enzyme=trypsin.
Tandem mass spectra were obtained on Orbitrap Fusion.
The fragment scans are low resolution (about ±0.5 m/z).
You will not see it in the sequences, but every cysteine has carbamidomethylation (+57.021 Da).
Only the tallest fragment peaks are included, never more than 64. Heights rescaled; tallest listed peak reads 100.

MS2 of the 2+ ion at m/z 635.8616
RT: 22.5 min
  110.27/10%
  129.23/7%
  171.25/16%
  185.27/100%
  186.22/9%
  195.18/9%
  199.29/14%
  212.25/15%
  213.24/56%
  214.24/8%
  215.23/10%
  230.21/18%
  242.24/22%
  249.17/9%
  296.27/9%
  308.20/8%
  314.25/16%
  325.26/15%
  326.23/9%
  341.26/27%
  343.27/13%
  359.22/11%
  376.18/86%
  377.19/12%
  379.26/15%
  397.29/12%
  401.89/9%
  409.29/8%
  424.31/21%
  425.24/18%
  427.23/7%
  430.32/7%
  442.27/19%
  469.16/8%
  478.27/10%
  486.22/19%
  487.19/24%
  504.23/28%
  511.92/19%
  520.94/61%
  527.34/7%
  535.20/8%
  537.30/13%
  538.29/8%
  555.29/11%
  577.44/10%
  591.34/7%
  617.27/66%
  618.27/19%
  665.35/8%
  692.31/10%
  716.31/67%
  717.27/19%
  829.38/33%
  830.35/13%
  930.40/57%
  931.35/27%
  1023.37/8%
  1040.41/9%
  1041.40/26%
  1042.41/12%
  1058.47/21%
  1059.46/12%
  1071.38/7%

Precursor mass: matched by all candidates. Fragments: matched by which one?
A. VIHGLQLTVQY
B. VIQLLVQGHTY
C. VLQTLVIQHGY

C (VLQTLVIQHGY). Matched b and y ions per candidate: 3 for A, 5 for B and 11 for C.

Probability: 99%
Annotation: 376.18 y3, 504.23 y4, 617.27 y5, 716.31 y6, 829.38 y7, 930.40 y8, 1058.47 y9, 213.24 b2, 341.26 b3, 442.27 b4, 555.29 b5, 486.22 y4-H2O, 487.19 y4-NH3, 520.94 y9-H2O(2+), 195.18 b2-H2O, 424.31 b4-H2O, 537.30 b5-H2O, 1071.38 b10-H2O, 185.27 a2, 527.34 a5, 110.27 immonium H, 377.19 y3 M+1, 618.27 y5 M+1, 717.27 y6 M+1, 830.35 y7 M+1, 931.35 y8 M+1, 1059.46 y9 M+1